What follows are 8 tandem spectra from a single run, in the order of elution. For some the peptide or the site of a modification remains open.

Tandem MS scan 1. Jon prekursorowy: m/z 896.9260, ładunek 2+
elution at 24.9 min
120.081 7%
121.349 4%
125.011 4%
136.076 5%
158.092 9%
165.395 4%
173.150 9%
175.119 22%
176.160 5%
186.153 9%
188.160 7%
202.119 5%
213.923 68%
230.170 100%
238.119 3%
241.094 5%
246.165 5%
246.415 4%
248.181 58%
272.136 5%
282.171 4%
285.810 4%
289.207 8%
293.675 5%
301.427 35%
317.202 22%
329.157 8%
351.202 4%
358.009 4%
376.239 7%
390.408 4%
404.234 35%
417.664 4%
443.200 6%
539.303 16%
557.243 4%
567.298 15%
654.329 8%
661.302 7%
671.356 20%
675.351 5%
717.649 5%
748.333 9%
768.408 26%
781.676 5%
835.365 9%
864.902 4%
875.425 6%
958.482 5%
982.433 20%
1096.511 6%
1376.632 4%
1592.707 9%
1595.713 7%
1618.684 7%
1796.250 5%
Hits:
* (tmt)-SSYSRFSSSGGGGGGGR via the M+1 peak | 0.90
Formula: C70[13C]4H115N24[15N]O27
Bond coverage: 9 of 16
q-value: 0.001
Protein: Keratin, type I cytoskeletal 9 (KRT9, P35527)
Organism: Homo sapiens
Matched peaks:
120.081 7% = imm F
121.349 4% = ?
125.011 4% = ?
136.076 5% = imm Y
158.092 9% = y1-NH3
165.395 4% = ?
173.150 9% = ?
175.119 22% = y1
176.160 5% = ?
186.153 9% = ?
188.160 7% = ?
202.119 5% = ?
213.923 68% = ?
230.170 100% = cleaved tag
238.119 3% = ?
241.094 5% = ?
246.165 5% = ?
246.415 4% = ?
248.181 58% = ?
272.136 5% = y3-NH3
282.171 4% = ?
285.810 4% = ?
289.207 8% = a1
293.675 5% = ?
301.427 35% = ?
317.202 22% = b1
329.157 8% = y4-NH3
351.202 4% = ?
358.009 4% = ?
376.239 7% = a2
390.408 4% = ?
404.234 35% = b2
417.664 4% = ?
443.200 6% = y6-NH3
539.303 16% = a3
557.243 4% = y8-NH3
567.298 15% = b3
654.329 8% = b4
661.302 7% = y9
671.356 20% = ?
675.351 5% = ?
717.649 5% = ?
748.333 9% = y10
768.408 26% = ?
781.676 5% = ?
835.365 9% = y11
864.902 4% = ?
875.425 6% = ?
958.482 5% = ?
982.433 20% = y12
1096.511 6% = ?
1376.632 4% = ?
1592.707 9% = ?
1595.713 7% = ?
1618.684 7% = ?
1796.250 5% = ?

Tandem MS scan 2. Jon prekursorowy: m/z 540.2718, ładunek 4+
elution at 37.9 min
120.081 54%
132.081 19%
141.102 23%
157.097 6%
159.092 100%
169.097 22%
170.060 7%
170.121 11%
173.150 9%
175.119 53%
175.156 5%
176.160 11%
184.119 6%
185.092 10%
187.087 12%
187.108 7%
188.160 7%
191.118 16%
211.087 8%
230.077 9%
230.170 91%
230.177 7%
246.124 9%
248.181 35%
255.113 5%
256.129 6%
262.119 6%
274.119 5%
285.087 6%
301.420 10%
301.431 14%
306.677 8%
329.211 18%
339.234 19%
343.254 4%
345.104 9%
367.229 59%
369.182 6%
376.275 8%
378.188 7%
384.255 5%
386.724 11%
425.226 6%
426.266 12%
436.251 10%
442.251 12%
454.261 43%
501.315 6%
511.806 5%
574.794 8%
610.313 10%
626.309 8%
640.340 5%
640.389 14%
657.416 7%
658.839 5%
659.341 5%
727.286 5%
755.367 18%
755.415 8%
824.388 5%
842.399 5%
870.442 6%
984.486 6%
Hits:
* (tmt)-HSWDSPAFNN(deam)DVVQRR | 0.95
Formula: C91[13C]4H141N28[15N]O29
Error: +1.2 ppm
Bond coverage: 10 of 15
Protein: IQ motif and SEC7 domain-containing protein 2 (Iqsec2, Q5DU25)
Organism: Mus musculus
Matched peaks:
120.081 54% = imm F
132.081 19% = ?
141.102 23% = internal PA-CO
157.097 6% = internal SP-CO
159.092 100% = imm W
169.097 22% = internal PA
170.060 7% = ?
170.121 11% = ?
173.150 9% = ?
175.119 53% = y1
175.156 5% = ?
176.160 11% = ?
184.119 6% = b1 2+
185.092 10% = internal SP
187.087 12% = ?
187.108 7% = ?
188.160 7% = ?
191.118 16% = ?
211.087 8% = ?
230.077 9% = internal NN(deam)
230.170 91% = cleaved tag
230.177 7% = ?
246.124 9% = internal SW-CO
248.181 35% = ?
255.113 5% = ?
256.129 6% = internal SPA
262.119 6% = internal FN
274.119 5% = internal SW
285.087 6% = ?
301.420 10% = ?
301.431 14% = ?
306.677 8% = ?
329.211 18% = y5 2+
339.234 19% = a1
343.254 4% = ?
345.104 9% = internal NN(deam)D
367.229 59% = b1
369.182 6% = b4-H2O 2+
376.275 8% = ?
378.188 7% = b4 2+
384.255 5% = ?
386.724 11% = y6 2+
425.226 6% = ?
426.266 12% = a2
436.251 10% = b2-H2O
442.251 12% = y3-NH3
454.261 43% = b2
501.315 6% = ?
511.806 5% = ?
574.794 8% = y9 2+
610.313 10% = y10 2+
626.309 8% = ?
640.340 5% = b3
640.389 14% = y5-NH3
657.416 7% = y5
658.839 5% = y11 2+
659.341 5% = y11 2+ isotope
727.286 5% = ?
755.367 18% = b4
755.415 8% = y6-NH3
824.388 5% = b5-H2O
842.399 5% = b5
870.442 6% = y7-NH3
984.486 6% = y8-NH3

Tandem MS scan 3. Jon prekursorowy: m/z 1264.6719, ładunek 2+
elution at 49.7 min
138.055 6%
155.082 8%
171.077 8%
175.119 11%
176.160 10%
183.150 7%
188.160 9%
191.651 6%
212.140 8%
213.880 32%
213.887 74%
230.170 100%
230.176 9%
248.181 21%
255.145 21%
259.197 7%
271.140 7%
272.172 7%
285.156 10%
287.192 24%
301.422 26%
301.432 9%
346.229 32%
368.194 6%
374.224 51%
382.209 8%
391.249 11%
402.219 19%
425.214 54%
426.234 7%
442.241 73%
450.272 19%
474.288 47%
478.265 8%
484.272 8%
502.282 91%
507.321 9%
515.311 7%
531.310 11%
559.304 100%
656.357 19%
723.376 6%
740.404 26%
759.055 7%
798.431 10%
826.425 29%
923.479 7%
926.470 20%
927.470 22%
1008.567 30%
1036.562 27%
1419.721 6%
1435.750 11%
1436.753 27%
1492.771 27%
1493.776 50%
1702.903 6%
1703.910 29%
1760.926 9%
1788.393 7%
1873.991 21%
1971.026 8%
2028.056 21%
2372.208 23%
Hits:
* (tmt)-GSQGPP(ox)GPIGP(ox)P(ox)GLIGEQGIP(ox)GPR | 0.75
Matched peaks:
138.055 6% = ?
155.082 8% = internal GP
171.077 8% = internal P(ox)G
175.119 11% = y1
176.160 10% = ?
183.150 7% = ?
188.160 9% = ?
191.651 6% = ?
212.140 8% = ?
213.880 32% = ?
213.887 74% = ?
230.170 100% = cleaved tag
230.176 9% = ?
248.181 21% = ?
255.145 21% = y2-NH3
259.197 7% = a1
271.140 7% = ?
272.172 7% = y2
285.156 10% = ?
287.192 24% = b1
301.422 26% = ?
301.432 9% = ?
346.229 32% = a2
368.194 6% = ?
374.224 51% = b2
382.209 8% = ?
391.249 11% = ?
402.219 19% = ?
425.214 54% = y4-NH3
426.234 7% = ?
442.241 73% = y4
450.272 19% = ?
474.288 47% = a3
478.265 8% = internal PP(ox)GPI
484.272 8% = b3-H2O
502.282 91% = b3
507.321 9% = ?
515.311 7% = ?
531.310 11% = a4
559.304 100% = b4
656.357 19% = b5
723.376 6% = y7-NH3
740.404 26% = y7
759.055 7% = ?
798.431 10% = a7
826.425 29% = b7
923.479 7% = b8
926.470 20% = y9
927.470 22% = y9 isotope
1008.567 30% = a9
1036.562 27% = b9
1419.721 6% = ?
1435.750 11% = y14
1436.753 27% = ?
1492.771 27% = y15
1493.776 50% = ?
1702.903 6% = y17
1703.910 29% = ?
1760.926 9% = ?
1788.393 7% = ?
1873.991 21% = ?
1971.026 8% = ?
2028.056 21% = ?
2372.208 23% = ?

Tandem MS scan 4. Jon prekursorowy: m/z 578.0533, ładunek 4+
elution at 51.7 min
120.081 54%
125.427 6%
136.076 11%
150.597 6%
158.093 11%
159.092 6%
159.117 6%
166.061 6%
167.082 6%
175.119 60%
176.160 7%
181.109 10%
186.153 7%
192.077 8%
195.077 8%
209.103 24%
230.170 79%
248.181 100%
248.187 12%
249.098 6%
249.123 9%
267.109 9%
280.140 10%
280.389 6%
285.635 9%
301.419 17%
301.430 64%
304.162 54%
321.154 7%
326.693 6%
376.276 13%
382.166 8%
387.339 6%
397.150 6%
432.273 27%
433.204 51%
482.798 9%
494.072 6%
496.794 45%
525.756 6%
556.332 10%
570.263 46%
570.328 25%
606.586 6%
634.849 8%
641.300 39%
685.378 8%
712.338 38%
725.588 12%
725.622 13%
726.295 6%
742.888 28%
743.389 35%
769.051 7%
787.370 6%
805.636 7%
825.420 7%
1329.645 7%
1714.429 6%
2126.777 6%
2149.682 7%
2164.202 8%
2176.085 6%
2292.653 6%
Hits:
* (tmt)-K(tmt)FEEFQ(deam)TDLAAHEER | 0.98
Formula: C97[13C]8H159N23[15N]2O33
Error: +4.3 ppm
Bond coverage: 12 of 14
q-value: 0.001
Protein: Spectrin alpha chain, non-erythrocytic 1 (Sptan1, P16546)
Organism: Mus musculus
Matched peaks:
120.081 54% = imm F
125.427 6% = ?
136.076 11% = ?
150.597 6% = ?
158.093 11% = y1-NH3
159.092 6% = ?
159.117 6% = ?
166.061 6% = ?
167.082 6% = ?
175.119 60% = y1
176.160 7% = ?
181.109 10% = internal AH-CO
186.153 7% = ?
192.077 8% = ?
195.077 8% = ?
209.103 24% = internal AH
230.170 79% = cleaved tag
248.181 100% = ?
248.187 12% = ?
249.098 6% = internal HE-H2O
249.123 9% = ?
267.109 9% = internal HE
280.140 10% = internal AAH
280.389 6% = ?
285.635 9% = y4 2+
301.419 17% = ?
301.430 64% = ?
304.162 54% = y2
321.154 7% = y5 2+
326.693 6% = ?
376.276 13% = ?
382.166 8% = ?
387.339 6% = ?
397.150 6% = ?
432.273 27% = b3 2+
433.204 51% = y3
482.798 9% = ?
494.072 6% = ?
496.794 45% = b4 2+
525.756 6% = ?
556.332 10% = ?
570.263 46% = y4
570.328 25% = b5 2+
606.586 6% = ?
634.849 8% = b6 2+
641.300 39% = y5
685.378 8% = b7 2+
712.338 38% = y6
725.588 12% = ?
725.622 13% = ?
726.295 6% = ?
742.888 28% = b8 2+
743.389 35% = b8 2+ isotope
769.051 7% = ?
787.370 6% = ?
805.636 7% = ?
825.420 7% = y7
1329.645 7% = ?
1714.429 6% = ?
2126.777 6% = ?
2149.682 7% = ?
2164.202 8% = ?
2176.085 6% = ?
2292.653 6% = ?

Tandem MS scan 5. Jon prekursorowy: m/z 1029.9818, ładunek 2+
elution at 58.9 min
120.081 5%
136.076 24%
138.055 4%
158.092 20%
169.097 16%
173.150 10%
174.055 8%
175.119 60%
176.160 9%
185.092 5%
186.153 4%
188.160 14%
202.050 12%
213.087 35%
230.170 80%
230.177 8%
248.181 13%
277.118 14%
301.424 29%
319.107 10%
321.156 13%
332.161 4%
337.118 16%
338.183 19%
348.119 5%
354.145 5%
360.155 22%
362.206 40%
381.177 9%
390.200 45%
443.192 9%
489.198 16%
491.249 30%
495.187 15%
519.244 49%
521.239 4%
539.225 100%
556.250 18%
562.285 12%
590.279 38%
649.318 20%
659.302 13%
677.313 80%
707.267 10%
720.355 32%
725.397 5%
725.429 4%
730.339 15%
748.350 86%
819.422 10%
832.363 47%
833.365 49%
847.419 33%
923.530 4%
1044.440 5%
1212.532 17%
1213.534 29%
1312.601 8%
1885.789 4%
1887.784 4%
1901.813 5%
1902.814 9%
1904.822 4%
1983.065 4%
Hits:
* (tmt)-C(cam)EASAVPAPDFEW(diox)YR | 0.90
Formula: C89[13C]4H132N21[15N]O29S
Error: +6.5 ppm
Bond coverage: 11 of 14
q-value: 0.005
Protein: Limbic system-associated membrane protein (Lsamp, Q8BLK3)
Organism: Mus musculus
Matched peaks:
120.081 5% = imm F
136.076 24% = imm Y
138.055 4% = ?
158.092 20% = y1-NH3
169.097 16% = internal PA
173.150 10% = ?
174.055 8% = ?
175.119 60% = y1
176.160 9% = ?
185.092 5% = internal PD-CO
186.153 4% = ?
188.160 14% = ?
202.050 12% = ?
213.087 35% = internal PD
230.170 80% = cleaved tag
230.177 8% = ?
248.181 13% = ?
277.118 14% = internal FE
301.424 29% = ?
319.107 10% = ?
321.156 13% = y2-NH3
332.161 4% = ?
337.118 16% = ?
338.183 19% = y2
348.119 5% = internal EW(diox)
354.145 5% = ?
360.155 22% = internal PDF
362.206 40% = a1
381.177 9% = internal PAPD
390.200 45% = b1
443.192 9% = ?
489.198 16% = internal PDFE
491.249 30% = a2
495.187 15% = internal FEW(diox)
519.244 49% = b2
521.239 4% = ?
539.225 100% = y3-NH3
556.250 18% = y3
562.285 12% = a3
590.279 38% = b3
649.318 20% = a4
659.302 13% = b4-H2O
677.313 80% = b4
707.267 10% = internal PDFEW(diox)
720.355 32% = a5
725.397 5% = ?
725.429 4% = ?
730.339 15% = b5-H2O
748.350 86% = b5
819.422 10% = a6
832.363 47% = y5
833.365 49% = y5 isotope
847.419 33% = b6
923.530 4% = ?
1044.440 5% = y7
1212.532 17% = y9
1213.534 29% = ?
1312.601 8% = ?
1885.789 4% = ?
1887.784 4% = ?
1901.813 5% = ?
1902.814 9% = ?
1904.822 4% = ?
1983.065 4% = ?

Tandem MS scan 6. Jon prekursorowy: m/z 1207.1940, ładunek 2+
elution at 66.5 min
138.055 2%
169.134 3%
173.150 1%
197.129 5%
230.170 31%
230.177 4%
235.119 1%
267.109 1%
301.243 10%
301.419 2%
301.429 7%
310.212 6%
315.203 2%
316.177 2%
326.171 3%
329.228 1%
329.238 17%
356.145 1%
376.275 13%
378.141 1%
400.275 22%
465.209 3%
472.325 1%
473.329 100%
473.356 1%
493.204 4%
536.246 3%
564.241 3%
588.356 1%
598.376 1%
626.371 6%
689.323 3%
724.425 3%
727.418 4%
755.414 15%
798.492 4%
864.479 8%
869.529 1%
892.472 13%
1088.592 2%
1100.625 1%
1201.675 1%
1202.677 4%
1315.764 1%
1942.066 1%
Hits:
* (tmt)-VAPEEHPVLLTEAPLN(deam)PK(tmt) | 0.99
Formula: C105[13C]8H183N23[15N]2O32
Error: +2.7 ppm
Bond coverage: 12 of 17
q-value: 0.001
Matched peaks:
138.055 2% = ?
169.134 3% = internal PV-CO
173.150 1% = ?
197.129 5% = internal PV
230.170 31% = cleaved tag
230.177 4% = ?
235.119 1% = internal HP
267.109 1% = internal EH
301.243 10% = a1
301.419 2% = ?
301.429 7% = ?
310.212 6% = internal PVL
315.203 2% = ?
316.177 2% = ?
326.171 3% = internal PLN(deam)
329.228 1% = ?
329.238 17% = b1
356.145 1% = internal PEE
376.275 13% = y1
378.141 1% = ?
400.275 22% = b2
465.209 3% = ?
472.325 1% = ?
473.329 100% = y2
473.356 1% = ?
493.204 4% = internal PEEH
536.246 3% = ?
564.241 3% = ?
588.356 1% = y3
598.376 1% = a4
626.371 6% = b4
689.323 3% = internal PEEHPV
724.425 3% = ?
727.418 4% = a5
755.414 15% = b5
798.492 4% = y5
864.479 8% = a6
869.529 1% = y6
892.472 13% = b6
1088.592 2% = b8
1100.625 1% = ?
1201.675 1% = b9
1202.677 4% = ?
1315.764 1% = ?
1942.066 1% = ?

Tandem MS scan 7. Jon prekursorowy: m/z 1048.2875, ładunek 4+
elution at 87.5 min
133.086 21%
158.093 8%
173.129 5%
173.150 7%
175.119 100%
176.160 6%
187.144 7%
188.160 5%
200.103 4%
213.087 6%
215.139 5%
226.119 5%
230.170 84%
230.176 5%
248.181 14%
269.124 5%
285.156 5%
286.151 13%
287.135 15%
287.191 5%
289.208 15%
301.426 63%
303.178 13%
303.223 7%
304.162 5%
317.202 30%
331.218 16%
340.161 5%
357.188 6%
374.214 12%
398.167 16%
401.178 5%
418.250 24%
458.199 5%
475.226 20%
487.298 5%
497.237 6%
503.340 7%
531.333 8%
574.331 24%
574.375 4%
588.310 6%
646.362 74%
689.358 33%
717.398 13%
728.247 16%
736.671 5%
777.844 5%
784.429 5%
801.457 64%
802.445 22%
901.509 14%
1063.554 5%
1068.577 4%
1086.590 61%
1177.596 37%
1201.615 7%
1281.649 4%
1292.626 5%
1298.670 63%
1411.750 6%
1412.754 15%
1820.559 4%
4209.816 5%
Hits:
* (tmt)-LDFEQEM(ox)ATAASSSSLEK(tmt)SYELPDGQVITIGNER | 0.90
Formula: C174[13C]8H291N43[15N]2O65S
Error: +10.3 ppm
Bond coverage: 11 of 33
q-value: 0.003
Matched peaks:
133.086 21% = ?
158.093 8% = y1-NH3
173.129 5% = ?
173.150 7% = ?
175.119 100% = y1
176.160 6% = ?
187.144 7% = ?
188.160 5% = ?
200.103 4% = ?
213.087 6% = ?
215.139 5% = ?
226.119 5% = ?
230.170 84% = cleaved tag
230.176 5% = ?
248.181 14% = ?
269.124 5% = ?
285.156 5% = internal GQV
286.151 13% = y2-H2O
287.135 15% = y2-NH3
287.191 5% = ?
289.208 15% = ?
301.426 63% = ?
303.178 13% = ?
303.223 7% = ?
304.162 5% = y2
317.202 30% = ?
331.218 16% = ?
340.161 5% = ?
357.188 6% = ?
374.214 12% = ?
398.167 16% = internal PDGQ
401.178 5% = y3-NH3
418.250 24% = ?
458.199 5% = y4-NH3
475.226 20% = y4
487.298 5% = ?
497.237 6% = internal PDGQV
503.340 7% = ?
531.333 8% = ?
574.331 24% = ?
574.375 4% = ?
588.310 6% = y5
646.362 74% = ?
689.358 33% = y6
717.398 13% = ?
728.247 16% = ?
736.671 5% = ?
777.844 5% = ?
784.429 5% = y7-H2O
801.457 64% = ?
802.445 22% = y7
901.509 14% = y8
1063.554 5% = ?
1068.577 4% = y10-H2O
1086.590 61% = y10
1177.596 37% = ?
1201.615 7% = y11
1281.649 4% = y12-NH3
1292.626 5% = ?
1298.670 63% = y12
1411.750 6% = y13
1412.754 15% = ?
1820.559 4% = ?
4209.816 5% = ?

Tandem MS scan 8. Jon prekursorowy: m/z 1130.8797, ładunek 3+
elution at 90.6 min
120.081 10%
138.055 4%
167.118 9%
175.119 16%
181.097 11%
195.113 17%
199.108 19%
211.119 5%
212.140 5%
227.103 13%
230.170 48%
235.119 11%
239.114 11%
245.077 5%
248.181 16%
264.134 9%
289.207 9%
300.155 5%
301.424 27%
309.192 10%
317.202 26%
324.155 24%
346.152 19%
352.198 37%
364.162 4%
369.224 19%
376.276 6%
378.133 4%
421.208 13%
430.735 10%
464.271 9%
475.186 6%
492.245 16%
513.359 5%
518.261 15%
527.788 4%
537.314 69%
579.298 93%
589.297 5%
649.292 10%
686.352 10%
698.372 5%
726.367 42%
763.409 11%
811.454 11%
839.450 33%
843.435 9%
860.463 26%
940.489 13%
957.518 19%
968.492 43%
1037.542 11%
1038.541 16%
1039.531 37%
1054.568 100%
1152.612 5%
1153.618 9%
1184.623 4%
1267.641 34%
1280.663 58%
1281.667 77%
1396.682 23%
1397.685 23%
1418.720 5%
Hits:
* (tmt)-SFDFLEALDEPTM(ox)ETHPEPPPPEPAPPR via the M+2 peak | 0.70
* (tmt)-SFDFLEALDEP(ox)TMETHPEPPPPEPAPPR via the M+2 peak | 0.20
Protein: Apical junction component 1 homolog (Ajm1, A2AJA9)
Organism: Mus musculus
Matched peaks (top candidate):
120.081 10% = imm F
138.055 4% = ?
167.118 9% = internal PP-CO
175.119 16% = y1
181.097 11% = internal PT-H2O
195.113 17% = internal PP
199.108 19% = internal PT
211.119 5% = internal TH-CO
212.140 5% = ?
227.103 13% = internal EP
230.170 48% = cleaved tag
235.119 11% = internal HP
239.114 11% = internal TH
245.077 5% = internal DE
248.181 16% = ?
264.134 9% = ?
289.207 9% = a1
300.155 5% = internal ALD
301.424 27% = ?
309.192 10% = ?
317.202 26% = b1
324.155 24% = internal PEP
346.152 19% = internal HPE-H2O
352.198 37% = y3-NH3
364.162 4% = internal HPE
369.224 19% = y3
376.276 6% = ?
378.133 4% = internal TM(ox)E
421.208 13% = internal PEPP
430.735 10% = y8 2+
464.271 9% = b2
475.186 6% = internal EPTM(ox)
492.245 16% = internal PPEPA
513.359 5% = ?
518.261 15% = internal PEPPP
527.788 4% = y10 2+
537.314 69% = y5
579.298 93% = b3
589.297 5% = internal PPPEPA
649.292 10% = ?
686.352 10% = ?
698.372 5% = a4
726.367 42% = b4
763.409 11% = y7
811.454 11% = a5
839.450 33% = b5
843.435 9% = y8-NH3
860.463 26% = y8
940.489 13% = y9-NH3
957.518 19% = y9
968.492 43% = b6
1037.542 11% = y10-NH3
1038.541 16% = y10-NH3 isotope
1039.531 37% = b7
1054.568 100% = y10
1152.612 5% = b8
1153.618 9% = b8 isotope
1184.623 4% = ?
1267.641 34% = b9
1280.663 58% = y12
1281.667 77% = y12 isotope
1396.682 23% = b10
1397.685 23% = b10 isotope
1418.720 5% = ?

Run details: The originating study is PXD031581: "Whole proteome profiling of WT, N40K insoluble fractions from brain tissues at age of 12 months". The sample derives from Mus musculus. Conditions of this sample: run type: fraction series; material: hippocampus; time: 12 months of age; extract: RIPA-insoluble fraction (8 M urea, 2% SDS); tmt mix: wild type and N40K transgenic; fraction: 36. Protease: trypsin. The instrument in this experiment was Q Exactive HF; ions were fragmented by HCD.